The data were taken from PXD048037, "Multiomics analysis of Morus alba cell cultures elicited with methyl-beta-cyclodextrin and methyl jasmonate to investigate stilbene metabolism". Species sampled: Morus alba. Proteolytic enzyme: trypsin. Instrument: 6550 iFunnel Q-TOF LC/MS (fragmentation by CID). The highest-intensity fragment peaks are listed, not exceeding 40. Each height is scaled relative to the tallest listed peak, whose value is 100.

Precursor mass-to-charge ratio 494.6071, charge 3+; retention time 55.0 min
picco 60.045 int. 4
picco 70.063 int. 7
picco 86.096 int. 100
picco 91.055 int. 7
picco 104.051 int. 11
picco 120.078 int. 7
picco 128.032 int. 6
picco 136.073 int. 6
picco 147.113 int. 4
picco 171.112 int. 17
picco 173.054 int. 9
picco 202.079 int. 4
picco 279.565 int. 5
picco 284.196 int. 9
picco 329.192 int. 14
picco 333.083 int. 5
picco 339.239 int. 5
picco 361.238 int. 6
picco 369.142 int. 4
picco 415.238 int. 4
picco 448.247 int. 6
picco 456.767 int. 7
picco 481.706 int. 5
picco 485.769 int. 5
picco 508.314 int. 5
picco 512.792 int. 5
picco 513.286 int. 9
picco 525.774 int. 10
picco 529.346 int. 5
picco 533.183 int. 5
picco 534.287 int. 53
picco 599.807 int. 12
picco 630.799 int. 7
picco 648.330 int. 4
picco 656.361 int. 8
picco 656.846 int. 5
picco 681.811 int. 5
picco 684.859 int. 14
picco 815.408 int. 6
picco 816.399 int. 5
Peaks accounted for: y3 +PGR (329.19); y8++ (485.77); y9++ +P (534.29); y10++ +M (599.81); y12++ +GI (684.86); b2 +IG (171.11); b3 +I (284.20); b4 +M (415.24); y9-NH3++ (525.77); immonium P (70.06); immonium L/I (86.10); immonium M (104.05); immonium Y (136.07)
First choice: IGIMPGYIHK[Carbamyl]PGR
Confidence: likely
Next best: nothing close
Measured neutral mass: 1480.799 Da